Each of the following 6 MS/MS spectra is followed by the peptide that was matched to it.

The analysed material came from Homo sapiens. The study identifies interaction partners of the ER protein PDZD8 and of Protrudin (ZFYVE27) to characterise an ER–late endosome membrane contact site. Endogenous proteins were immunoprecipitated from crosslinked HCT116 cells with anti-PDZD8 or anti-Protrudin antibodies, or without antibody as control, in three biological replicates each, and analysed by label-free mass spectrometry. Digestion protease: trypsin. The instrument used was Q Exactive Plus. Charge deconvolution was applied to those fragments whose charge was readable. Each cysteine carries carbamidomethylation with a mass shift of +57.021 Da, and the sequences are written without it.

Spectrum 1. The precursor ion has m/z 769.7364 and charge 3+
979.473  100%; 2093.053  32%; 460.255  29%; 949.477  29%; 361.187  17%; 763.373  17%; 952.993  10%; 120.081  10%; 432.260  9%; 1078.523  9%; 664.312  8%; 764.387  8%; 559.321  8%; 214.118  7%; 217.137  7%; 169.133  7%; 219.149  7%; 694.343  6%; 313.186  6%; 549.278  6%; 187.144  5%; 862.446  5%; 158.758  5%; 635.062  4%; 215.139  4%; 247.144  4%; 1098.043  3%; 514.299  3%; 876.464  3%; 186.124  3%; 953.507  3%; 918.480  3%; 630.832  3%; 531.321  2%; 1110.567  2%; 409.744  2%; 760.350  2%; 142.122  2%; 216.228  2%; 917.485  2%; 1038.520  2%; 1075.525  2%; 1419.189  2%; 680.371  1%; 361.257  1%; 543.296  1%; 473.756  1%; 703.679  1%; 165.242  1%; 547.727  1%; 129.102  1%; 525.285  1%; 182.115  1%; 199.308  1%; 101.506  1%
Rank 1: LTGMAFRVPTANVSVVDLTCR
Confidence: 0.90
Runners-up: none
Bond coverage: 9 of 20
Protein's organism: Homo sapiens
Measured neutral mass: 2306.187 Da
Stretches of unproven order: L1-T2, G3-M4, F6-V8, P9-V13, L18-R21
Annotated peaks: y4 = 549.28; y5 +D = 664.31; y6 +V = 763.37; y7 +V = 862.45; y8 +S = 949.48; y16++ = 917.49; y17++ +A = 952.99; y19 +GM = 2093.05; b2 +LT = 215.14; b8 = 876.46; y19-NH3++ = 1038.52; a2 = 187.14; immonium F = 120.08

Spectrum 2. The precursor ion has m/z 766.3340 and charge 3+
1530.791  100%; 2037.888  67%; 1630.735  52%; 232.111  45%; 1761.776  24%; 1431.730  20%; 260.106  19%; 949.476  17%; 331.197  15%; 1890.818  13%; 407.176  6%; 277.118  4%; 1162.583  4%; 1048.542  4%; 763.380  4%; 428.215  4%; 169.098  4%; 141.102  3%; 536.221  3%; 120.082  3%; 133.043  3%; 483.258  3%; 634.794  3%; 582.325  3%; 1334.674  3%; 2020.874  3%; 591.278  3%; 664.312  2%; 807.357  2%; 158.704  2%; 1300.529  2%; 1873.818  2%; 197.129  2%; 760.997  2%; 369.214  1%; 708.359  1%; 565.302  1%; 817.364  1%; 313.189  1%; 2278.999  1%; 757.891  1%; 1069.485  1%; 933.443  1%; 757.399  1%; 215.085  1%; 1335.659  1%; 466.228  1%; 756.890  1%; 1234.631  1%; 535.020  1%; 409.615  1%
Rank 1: CVFEMPNENDKLNDMEPSK
Confidence: 0.90
Runners-up: none
Bond coverage: 6 of 18
Protein's organism: Homo sapiens
Measured neutral mass: 2295.980 Da
Stretches of unproven order: C1-V2, P6-D14, M15-E16, P17-K19
Annotated peaks: y3 +PSK = 331.20; y5 +ME = 591.28; y14 = 1630.74; y15 +M = 1761.78; y16 +E = 1890.82; y17 +F = 2037.89; b2 +CV = 260.11; b3 +F = 407.18; b4 +E = 536.22; y3-H2O = 313.19; y14-NH3++ = 807.36; y17-NH3 = 2020.87; a1 = 133.04; a2 = 232.11; int FE = 277.12; immonium F = 120.08

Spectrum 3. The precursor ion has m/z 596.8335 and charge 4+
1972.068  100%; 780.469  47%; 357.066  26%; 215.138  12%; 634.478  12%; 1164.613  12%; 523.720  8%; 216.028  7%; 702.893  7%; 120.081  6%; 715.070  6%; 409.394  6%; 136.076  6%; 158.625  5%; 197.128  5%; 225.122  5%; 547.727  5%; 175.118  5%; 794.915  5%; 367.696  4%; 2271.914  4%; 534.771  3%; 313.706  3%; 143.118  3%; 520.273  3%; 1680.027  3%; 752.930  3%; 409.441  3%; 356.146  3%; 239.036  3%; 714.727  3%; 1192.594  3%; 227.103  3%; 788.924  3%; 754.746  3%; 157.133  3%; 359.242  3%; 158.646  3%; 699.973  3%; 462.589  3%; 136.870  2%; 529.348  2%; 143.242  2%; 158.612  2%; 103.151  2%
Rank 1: ELGLPEELVSRHPFPGPGLAIR
Confidence: 0.90
Runners-up: none
Bond coverage: 8 of 21
Protein's organism: Homo sapiens
Measured neutral mass: 2383.305 Da
Stretches of unproven order: E1-L2, G3-L4, P5-V9, S10-F14, P15-G16, G18-L19, A20-I21
Annotated peaks: y1 +R = 175.12; y3 +AI = 359.24; y5 +GL = 529.35; y6++ +P = 313.71; y8 +PG = 780.47; y13++ = 702.89; y18 = 1972.07; y20+++ +GL = 714.73; b2-H2O = 225.12; a2 = 215.14; int PE = 227.10; int PEE = 356.15; immonium F = 120.08

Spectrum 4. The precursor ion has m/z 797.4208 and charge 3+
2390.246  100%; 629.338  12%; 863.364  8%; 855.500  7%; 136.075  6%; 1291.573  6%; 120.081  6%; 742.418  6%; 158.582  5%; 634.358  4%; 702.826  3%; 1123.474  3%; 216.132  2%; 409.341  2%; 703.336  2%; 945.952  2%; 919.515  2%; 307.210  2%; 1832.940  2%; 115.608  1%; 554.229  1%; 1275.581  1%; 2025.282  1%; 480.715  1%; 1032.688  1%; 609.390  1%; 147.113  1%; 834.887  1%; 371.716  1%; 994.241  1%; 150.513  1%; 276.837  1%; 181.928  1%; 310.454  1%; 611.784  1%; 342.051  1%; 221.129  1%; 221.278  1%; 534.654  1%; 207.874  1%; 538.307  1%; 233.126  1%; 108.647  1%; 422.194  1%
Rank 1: [Gln->pyro-Glu]-QNGRDPPDPYVSLLLLPDKNR
Confidence: 0.90
Runners-up: none
Bond coverage: 8 of 20
Protein's organism: Homo sapiens
Measured neutral mass: 2389.241 Da
Stretches of unproven order: Q1-D5, P6-D8, S12-L14, P17-R21
Annotated peaks: y5 = 629.34; y6 +L = 742.42; y6++ = 371.72; y7 +L = 855.50; b5 = 554.23; b8 +PPD = 863.36; b9++ +P = 480.72; b10 +Y = 1123.47; b11++ +V = 611.78; b12-H2O = 1291.57; b13-H2O++ = 702.83; b13-NH3++ = 703.34; precursor = 2390.25; immonium Y = 136.08

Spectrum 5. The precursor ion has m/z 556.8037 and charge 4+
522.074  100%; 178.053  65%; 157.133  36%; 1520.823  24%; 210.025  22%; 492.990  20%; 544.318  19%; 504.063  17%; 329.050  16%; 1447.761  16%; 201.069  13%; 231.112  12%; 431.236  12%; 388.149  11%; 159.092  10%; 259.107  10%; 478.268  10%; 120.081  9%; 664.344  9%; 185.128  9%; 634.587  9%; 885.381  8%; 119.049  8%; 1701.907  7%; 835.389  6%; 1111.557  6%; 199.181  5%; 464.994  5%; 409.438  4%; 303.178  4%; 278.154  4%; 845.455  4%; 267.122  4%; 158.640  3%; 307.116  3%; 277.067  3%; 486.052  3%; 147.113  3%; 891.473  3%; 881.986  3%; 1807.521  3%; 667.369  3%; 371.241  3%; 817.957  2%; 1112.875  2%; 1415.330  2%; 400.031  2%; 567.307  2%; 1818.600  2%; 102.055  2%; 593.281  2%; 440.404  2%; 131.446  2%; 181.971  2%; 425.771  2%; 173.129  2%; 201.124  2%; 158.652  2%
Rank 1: TRIPYKPNYSLNLWSIMK
Confidence: 0.90
Runners-up: none
Bond coverage: 8 of 17
Protein's organism: Homo sapiens
Measured neutral mass: 2223.186 Da
Stretches of unproven order: T1-I3, P4-Y9, S10-L11, S15-I16
Annotated peaks: y1 +K = 147.11; y2 +M = 278.15; y4 +SI = 478.27; y5 +W = 664.34; y7 +NL = 891.47; b3 +TRI = 371.24; b9++ = 567.31; b11++ +SL = 667.37; b12 +N = 1447.76; immonium W = 159.09

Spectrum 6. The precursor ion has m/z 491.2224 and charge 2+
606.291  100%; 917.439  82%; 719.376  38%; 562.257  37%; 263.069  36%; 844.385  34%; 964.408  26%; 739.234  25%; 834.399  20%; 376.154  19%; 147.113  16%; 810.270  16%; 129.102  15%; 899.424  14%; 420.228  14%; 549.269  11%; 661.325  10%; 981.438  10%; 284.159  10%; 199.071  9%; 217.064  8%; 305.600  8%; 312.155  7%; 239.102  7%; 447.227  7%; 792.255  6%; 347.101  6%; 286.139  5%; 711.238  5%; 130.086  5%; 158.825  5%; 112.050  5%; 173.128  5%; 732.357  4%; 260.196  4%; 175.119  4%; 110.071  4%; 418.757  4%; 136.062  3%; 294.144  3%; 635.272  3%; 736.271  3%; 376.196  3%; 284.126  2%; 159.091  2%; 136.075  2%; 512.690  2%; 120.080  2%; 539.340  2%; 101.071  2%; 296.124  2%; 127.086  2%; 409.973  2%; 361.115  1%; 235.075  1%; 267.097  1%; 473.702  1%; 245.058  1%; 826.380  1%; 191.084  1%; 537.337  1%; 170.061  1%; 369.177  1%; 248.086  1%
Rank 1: M[Oxidation]DLGECLK
Confidence: 0.99
Runners-up: none
Bond coverage: 7 of 7
Protein's organism: Homo sapiens
Measured neutral mass: 980.430 Da
Stretches of unproven order: none
Annotated peaks: y1 +K = 147.11; y2 +L = 260.20; y3 +C = 420.23; y4 +E = 549.27; y5 +G = 606.29; y6 +L = 719.38; y7 +D = 834.40; b2 +M[Oxidation]D = 263.07; b3 +L = 376.15; y1-H2O = 129.10; y1-NH3 = 130.09; b2-CH4SO = 199.07; b2-H2O = 245.06; b3-CH4SO = 312.16; b4-CH4SO = 369.18; a2 = 235.08; precursor = 981.44; int DLG = 286.14; int GEC = 347.10